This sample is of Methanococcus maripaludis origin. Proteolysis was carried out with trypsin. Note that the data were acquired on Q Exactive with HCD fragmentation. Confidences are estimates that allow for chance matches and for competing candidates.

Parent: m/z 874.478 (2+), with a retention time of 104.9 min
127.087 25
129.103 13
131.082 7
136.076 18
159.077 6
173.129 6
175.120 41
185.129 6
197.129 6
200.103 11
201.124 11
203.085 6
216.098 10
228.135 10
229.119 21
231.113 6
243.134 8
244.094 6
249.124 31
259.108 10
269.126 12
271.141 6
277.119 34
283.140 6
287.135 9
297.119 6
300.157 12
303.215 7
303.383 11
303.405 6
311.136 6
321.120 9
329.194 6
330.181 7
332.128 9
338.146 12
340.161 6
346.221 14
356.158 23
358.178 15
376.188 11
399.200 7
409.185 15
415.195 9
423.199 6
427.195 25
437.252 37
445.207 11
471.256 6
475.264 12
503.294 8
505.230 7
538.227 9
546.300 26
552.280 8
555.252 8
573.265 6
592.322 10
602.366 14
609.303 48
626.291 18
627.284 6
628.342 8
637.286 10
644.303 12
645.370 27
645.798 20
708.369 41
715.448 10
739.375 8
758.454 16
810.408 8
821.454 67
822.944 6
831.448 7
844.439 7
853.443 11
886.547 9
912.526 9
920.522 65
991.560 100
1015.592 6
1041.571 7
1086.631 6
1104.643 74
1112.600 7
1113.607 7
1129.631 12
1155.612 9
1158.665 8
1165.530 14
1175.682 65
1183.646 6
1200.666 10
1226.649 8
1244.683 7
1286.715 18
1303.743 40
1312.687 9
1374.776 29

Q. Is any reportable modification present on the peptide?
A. No, nothing to report.

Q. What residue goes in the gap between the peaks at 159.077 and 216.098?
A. Subtraction gives 57.021, which matches the residue mass of glycine (G) (57.021).

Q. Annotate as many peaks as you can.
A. y1 +R = 175.120 | y3 +YV = 437.252 | y4 +D = 552.280 | y5 +G = 609.303 | y6 +V = 708.369 | y7 +L = 821.454 | y8 +V = 920.522 | y9 +A = 991.560 | y10 +L = 1104.643 | y11 +A = 1175.682 | y12 +Q = 1303.743 | y13 +A = 1374.776 | b2 +SA = 159.077 | b3 +G = 216.098 | b6 +GTA = 445.207 | b7 +Q = 573.265 | b8 +A = 644.303 | y10-H2O = 1086.631 | y11-NH3 = 1158.665 | y12-NH3 = 1286.715 | b5-H2O = 356.158 | b6-H2O = 427.195 | b7-H2O = 555.252 | b8-H2O = 626.291 | b9-H2O = 739.375 | b10-H2O = 810.408 | a2 = 131.082 | AL internal = 185.129 | AQ internal = 200.103 | AQA internal = 271.141 | AGGT internal = 287.135 | Imm-Y = 136.076

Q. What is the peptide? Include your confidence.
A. SAGGTAQALAVLVGDYVR
Probability correct: 99%

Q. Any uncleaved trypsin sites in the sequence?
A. None.